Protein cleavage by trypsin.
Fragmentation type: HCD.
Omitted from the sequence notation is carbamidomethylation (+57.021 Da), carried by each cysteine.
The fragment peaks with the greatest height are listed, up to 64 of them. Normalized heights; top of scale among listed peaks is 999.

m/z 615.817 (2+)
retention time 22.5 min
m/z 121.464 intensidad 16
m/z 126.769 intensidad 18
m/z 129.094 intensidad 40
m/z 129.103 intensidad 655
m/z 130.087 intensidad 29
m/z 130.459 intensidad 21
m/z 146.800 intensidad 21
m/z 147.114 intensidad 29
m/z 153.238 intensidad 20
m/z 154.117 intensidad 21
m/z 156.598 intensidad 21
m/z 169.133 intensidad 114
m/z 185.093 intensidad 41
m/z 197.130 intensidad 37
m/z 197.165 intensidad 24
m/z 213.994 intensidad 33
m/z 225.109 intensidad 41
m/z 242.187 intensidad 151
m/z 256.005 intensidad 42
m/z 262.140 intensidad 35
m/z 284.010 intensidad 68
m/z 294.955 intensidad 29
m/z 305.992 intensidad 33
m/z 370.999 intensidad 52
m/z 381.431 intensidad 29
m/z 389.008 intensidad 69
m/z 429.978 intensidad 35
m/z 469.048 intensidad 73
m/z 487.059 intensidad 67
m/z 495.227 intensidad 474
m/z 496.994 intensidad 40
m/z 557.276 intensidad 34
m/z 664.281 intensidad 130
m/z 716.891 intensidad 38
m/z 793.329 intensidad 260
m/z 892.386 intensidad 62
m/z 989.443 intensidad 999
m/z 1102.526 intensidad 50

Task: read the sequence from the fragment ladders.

The precursor has m/z 615.817 and charge 2+, which gives a neutral mass of 1229.619 Da.

y ladder from the C-terminus, baseline water + proton = 19.018:
y1 147.114: +128.096 = K
y2 262.140: +115.026 = D
y ion 664.281: +402.141 = an unresolved gap
y ion 793.329: +129.048 = E
y ion 892.386: +99.057 = V
y ion 989.443: +97.057 = P
y ion 1102.526: +113.083 = L/I
From the last y ion to the whole peptide (MH+): 128.10 = K

Partial sequence: KLPVE[402.141 Da]DK. L = Leu or Ile.

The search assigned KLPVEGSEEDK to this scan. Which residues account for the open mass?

GSEE accounts for the 402.141 gap (calc. 402.139).
The peptide's calculated mass is 1229.614 Da.

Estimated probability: 0.99
Fragment matches: 129.103: y1-H2O, 130.087: y1-NH3, 147.114: y1, 169.133: internal PV-CO, 197.130: internal PV, 242.187: b2, 262.140: y2, 495.227: y9 2+, 664.281: y6, 793.329: y7, 892.386: y8, 989.443: y9, 1102.526: y10